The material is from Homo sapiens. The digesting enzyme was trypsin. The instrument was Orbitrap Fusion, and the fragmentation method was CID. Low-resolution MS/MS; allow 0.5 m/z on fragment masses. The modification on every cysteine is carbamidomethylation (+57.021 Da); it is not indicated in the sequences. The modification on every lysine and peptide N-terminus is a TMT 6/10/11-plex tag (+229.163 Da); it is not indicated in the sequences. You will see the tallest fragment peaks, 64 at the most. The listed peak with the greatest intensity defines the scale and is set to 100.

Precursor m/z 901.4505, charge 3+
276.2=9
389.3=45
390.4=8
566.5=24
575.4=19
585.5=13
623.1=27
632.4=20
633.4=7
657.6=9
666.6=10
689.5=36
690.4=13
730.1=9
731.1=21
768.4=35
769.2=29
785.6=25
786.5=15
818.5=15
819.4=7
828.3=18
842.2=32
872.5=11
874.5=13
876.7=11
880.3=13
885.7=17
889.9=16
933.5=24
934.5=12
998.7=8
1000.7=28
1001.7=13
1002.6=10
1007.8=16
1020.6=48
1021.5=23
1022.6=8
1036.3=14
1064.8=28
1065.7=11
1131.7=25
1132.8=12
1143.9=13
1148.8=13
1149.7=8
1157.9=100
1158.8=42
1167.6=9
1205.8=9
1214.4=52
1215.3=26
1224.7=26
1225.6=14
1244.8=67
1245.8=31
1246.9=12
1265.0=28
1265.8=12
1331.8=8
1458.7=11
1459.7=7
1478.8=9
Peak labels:
m/z 276.2: y2
m/z 389.3: y3
m/z 390.4: y3+i
m/z 566.5: b8^2
m/z 575.4: y4
m/z 585.5: b3
m/z 632.4: y5
m/z 633.4: y5+i
m/z 689.5: y6
m/z 690.4: y6+i
m/z 730.1: y13^2
m/z 731.1: b11-H2O^2
m/z 768.4: b12^2
m/z 785.6: b5
m/z 818.5: y7
m/z 819.4: y7+i
m/z 842.2: b13^2
m/z 872.5: b6
m/z 876.7: b14-H2O^2
m/z 885.7: b14^2
m/z 933.5: y8
m/z 934.5: y8+i
m/z 998.7: b16-H2O^2
m/z 1000.7: b7
m/z 1001.7: b7+i
m/z 1020.6: y9
m/z 1021.5: y9+i
m/z 1036.3: b17^2
m/z 1064.8: b18^2
m/z 1131.7: b8
m/z 1132.8: b8+i
m/z 1148.8: b19-H2O^2
m/z 1157.9: b19^2
m/z 1167.6: y10
m/z 1214.4: b20^2
m/z 1224.7: y11
m/z 1225.6: y11+i
m/z 1244.8: b9
m/z 1245.8: b9+i
m/z 1265.0: b21^2
m/z 1331.8: b10
m/z 1458.7: y13
m/z 1459.7: y13+i
m/z 1478.8: b11
Assignment: LIESLSQMLSM(ox)GFSDEGGWLTR
Match confidence: high, 99%
PTMs: oxidation on M11
Chemical formula: C115[13C]4H189N28[15N]O38S2
Precursor error: +0.1 ppm
Bonds covered: 18 of 21
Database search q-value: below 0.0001
Precursor neutral mass: 2701.330 Da